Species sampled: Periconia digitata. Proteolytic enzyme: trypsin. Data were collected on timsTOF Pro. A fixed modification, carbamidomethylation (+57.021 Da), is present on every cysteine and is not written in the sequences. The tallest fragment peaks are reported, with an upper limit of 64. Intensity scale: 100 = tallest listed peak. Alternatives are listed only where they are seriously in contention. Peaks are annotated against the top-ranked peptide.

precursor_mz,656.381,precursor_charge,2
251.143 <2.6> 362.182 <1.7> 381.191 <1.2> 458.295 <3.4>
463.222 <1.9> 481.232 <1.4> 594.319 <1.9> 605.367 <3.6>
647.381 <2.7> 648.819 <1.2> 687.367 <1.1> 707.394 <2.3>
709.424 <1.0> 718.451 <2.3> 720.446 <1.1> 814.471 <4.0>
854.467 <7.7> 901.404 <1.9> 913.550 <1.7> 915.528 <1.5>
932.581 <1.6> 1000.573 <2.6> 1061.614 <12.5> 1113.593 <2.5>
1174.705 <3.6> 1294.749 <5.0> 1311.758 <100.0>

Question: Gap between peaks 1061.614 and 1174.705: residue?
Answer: The residue matching the gap of 113.091 is leucine or isoleucine (L/I), residue mass 113.084.

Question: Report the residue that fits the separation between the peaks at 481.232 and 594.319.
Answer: Gap: 113.087 | Match: leucine or isoleucine (L/I) | Residue mass: 113.084

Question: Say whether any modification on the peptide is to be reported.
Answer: None.

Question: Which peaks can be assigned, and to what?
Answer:
362.182,b3-H2O
458.295,y4
463.222,b4-H2O
481.232,b4
594.319,b5
605.367,y5
647.381,precursor-H2O++
707.394,b6
718.451,y6
854.467,b7
932.581,y8
1061.614,y9
1174.705,y10
1311.758,precursor

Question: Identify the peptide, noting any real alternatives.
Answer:
  HLETLLFPTLK, probability 99%

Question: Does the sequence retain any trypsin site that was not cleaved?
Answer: None.

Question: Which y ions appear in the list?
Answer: y4, y5, y6, y8, y9 and y10.